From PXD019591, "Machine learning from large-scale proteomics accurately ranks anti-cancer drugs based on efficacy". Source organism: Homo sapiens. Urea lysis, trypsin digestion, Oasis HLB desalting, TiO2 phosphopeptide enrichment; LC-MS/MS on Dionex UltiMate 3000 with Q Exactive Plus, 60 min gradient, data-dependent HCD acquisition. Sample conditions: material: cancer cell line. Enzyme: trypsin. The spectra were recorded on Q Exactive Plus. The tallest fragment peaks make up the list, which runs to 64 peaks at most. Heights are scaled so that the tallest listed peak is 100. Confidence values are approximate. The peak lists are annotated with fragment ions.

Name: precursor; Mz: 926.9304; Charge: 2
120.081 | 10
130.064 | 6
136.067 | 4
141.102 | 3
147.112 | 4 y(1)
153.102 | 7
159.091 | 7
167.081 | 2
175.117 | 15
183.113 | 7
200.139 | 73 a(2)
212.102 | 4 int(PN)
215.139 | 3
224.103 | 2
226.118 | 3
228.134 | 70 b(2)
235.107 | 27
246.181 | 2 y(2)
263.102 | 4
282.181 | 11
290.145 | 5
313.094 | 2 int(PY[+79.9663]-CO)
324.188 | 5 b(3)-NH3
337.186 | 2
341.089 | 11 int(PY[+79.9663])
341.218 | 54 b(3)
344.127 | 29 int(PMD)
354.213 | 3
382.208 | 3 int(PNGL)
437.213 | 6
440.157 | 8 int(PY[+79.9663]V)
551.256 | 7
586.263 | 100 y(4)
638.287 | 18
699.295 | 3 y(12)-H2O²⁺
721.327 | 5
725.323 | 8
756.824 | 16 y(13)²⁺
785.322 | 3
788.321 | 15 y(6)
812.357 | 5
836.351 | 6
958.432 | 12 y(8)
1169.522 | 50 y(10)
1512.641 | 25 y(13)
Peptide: NLIPMDPNGLSDPY[+79.9663]VK - confident, 99%
Molecular formula: C79H126N19O28PS; Calculated mass: 1851.8478 Da; Mass error: -0.8 ppm; Explained intensity: 73%; Bonds covered: 8 of 15; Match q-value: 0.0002; Neutral mass: 1851.846 Da; Residues whose order the peaks leave open: N1-L2, P4-D6, P7-N8, G9-L10, S11-D12, P13-Y14